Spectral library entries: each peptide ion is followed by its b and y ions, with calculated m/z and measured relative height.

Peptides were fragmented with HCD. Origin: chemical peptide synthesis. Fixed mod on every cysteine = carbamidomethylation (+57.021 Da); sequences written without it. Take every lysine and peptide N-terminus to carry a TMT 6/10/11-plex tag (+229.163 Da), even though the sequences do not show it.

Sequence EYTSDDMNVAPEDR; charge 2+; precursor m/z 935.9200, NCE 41
* [175.119, 100] = y1
* [290.146, 35] = y2
* [359.213, 66] = b1
* [516.241, 29] = y4
* [522.276, 22] = b2
* [587.278, 15] = y5
* [623.324, 16] = b3
* [686.347, 10] = y6
* [710.356, 6] = b4
* [800.390, 6] = y7
* [825.383, 22] = b5
* [931.430, 37] = y8
* [940.410, 67] = b6
* [1046.457, 17] = y9
* [1071.450, 13] = b7
* [1185.493, 28] = b8
* [1248.516, 3] = y11
* [1284.562, 4] = b9
* [1349.564, 5] = y12
* [1512.627, 4] = y13

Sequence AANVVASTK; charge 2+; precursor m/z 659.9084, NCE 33
* [301.207, 65] = b1
* [372.244, 49] = b2
* [376.276, 58] = y1
* [477.323, 37] = y2
* [486.287, 65] = b3
* [564.355, 72] = y3
* [585.356, 91] = b4
* [635.393, 100] = y4
* [684.424, 64] = b5
* [734.461, 82] = y5
* [755.461, 46] = b6
* [833.529, 40] = y6
* [842.493, 21] = b7
* [947.572, 20] = y7
* [1018.609, 39] = y8

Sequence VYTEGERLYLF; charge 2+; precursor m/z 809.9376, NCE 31
* [166.086, 7] = y1
* [279.170, 9] = y2
* [329.239, 53] = b1
* [492.302, 19] = b2
* [532.782, 39] = b7^2
* [589.324, 14] = b8^2
* [593.350, 10] = b3
* [670.856, 56] = b9^2
* [711.419, 22] = y5
* [722.392, 31] = b4
* [727.398, 70] = b10^2
* [779.414, 16] = b5
* [897.483, 36] = y7
* [908.456, 19] = b6
* [1026.526, 17] = y8
* [1127.573, 29] = y9
* [1290.636, 100] = y10

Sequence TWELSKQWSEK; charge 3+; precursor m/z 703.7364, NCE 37
* [331.218, 83] = b1
* [376.276, 87] = y1
* [505.318, 41] = y2
* [517.297, 33] = b2
* [592.350, 100] = y3
* [602.361, 50] = b6^2
* [632.377, 22] = y6^2
* [646.340, 96] = b3
* [666.390, 74] = b7^2
* [675.893, 46] = y7^2
* [732.435, 67] = y8^2
* [759.424, 74] = b4
* [778.430, 83] = y4
* [796.956, 39] = y9^2
* [802.945, 19] = b9^2
* [846.456, 26] = b5
* [867.467, 33] = b10^2
* [889.996, 85] = y10^2
* [906.488, 50] = y5
* [1263.746, 4] = y6
* [1331.772, 7] = b7
* [1350.778, 7] = y7
* [1463.862, 4] = y8